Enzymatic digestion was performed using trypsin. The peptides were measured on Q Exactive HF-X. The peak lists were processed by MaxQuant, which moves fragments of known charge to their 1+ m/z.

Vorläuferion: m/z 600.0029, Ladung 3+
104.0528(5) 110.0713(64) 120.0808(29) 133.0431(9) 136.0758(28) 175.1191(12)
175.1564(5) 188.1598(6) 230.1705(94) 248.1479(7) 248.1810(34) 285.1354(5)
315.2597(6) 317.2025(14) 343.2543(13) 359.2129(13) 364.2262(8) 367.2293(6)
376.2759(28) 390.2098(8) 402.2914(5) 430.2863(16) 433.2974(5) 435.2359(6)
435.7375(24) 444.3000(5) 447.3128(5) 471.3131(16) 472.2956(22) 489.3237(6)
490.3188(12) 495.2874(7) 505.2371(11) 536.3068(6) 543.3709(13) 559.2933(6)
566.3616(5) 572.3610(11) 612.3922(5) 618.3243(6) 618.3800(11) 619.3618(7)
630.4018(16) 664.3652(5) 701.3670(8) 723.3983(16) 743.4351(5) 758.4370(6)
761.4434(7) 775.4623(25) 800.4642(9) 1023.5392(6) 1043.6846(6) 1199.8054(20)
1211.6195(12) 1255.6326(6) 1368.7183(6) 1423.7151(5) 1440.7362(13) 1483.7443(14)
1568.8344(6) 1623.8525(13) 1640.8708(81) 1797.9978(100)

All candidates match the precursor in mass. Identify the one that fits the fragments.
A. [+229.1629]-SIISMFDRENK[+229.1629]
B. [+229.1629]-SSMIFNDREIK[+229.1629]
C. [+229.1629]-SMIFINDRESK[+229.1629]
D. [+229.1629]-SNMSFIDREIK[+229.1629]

[+229.1629]-SIISMFDRENK[+229.1629], labeled A.

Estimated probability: 0.99
Interpreted peaks: y1 (376.2759) | y2 (490.3188) | y3 (619.3618) | y4 (775.4623) | y8 (1255.6326) | y9 (1368.7183) | b1 (317.2025) | b2 (430.2863) | b3 (543.3709) | b4 (630.4018) | b5 (761.4434) | b7 (1023.5392) | y4-NH3 (758.4370) | b4-H2O (612.3922) | b5-H2O (743.4351) | a2 (402.2914) | p (1797.9978) | immonium M (104.0528) | immonium F (120.0808) | intact tag (230.1705)